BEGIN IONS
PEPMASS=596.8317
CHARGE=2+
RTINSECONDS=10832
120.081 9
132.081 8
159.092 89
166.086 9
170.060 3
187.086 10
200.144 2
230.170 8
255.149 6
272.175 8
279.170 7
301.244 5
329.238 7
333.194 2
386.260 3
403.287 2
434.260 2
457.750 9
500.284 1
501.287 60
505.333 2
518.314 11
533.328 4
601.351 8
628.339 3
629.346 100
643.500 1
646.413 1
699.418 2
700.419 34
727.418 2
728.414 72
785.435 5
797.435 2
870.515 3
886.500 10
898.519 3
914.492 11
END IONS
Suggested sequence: [TMT6plex]-VGDQVWLF, 99%
PTMs: a TMT 6/10/11-plex tag on the N-terminus
Molecular formula: C55[13C]4H86N11[15N]O14
Matched intensity: 82%
Source protein: Alanine--tRNA ligase, cytoplasmic (AARS1, P49588)
Neutral mass: 1191.649 Da
Termini: one end was not made by the enzyme
Residues the ladder does not order: none
Labelled peaks: 629.346 -> b4; 159.092 -> imm(W); 728.414 -> b5; 501.287 -> b3; 700.419 -> a5; 914.492 -> b6; 886.500 -> a6; 120.081 -> imm(F); 166.086 -> y1; 230.170 -> cleaved tag; 601.351 -> a4; 329.238 -> b1; 279.170 -> y2; 301.244 -> a1; 386.260 -> b2

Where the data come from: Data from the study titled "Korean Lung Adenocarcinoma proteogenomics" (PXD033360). Sampled organism(s): Homo sapiens. The sample: material: lung tissue; clinical group: never-smoker lung adenocarcinoma without EGFR or ALK alteration; extract: tryptic peptides, high-pH reversed-phase fraction, global proteome; fraction: 4. Digest: trypsin. Instrument = Q Exactive; fragmentation = HCD.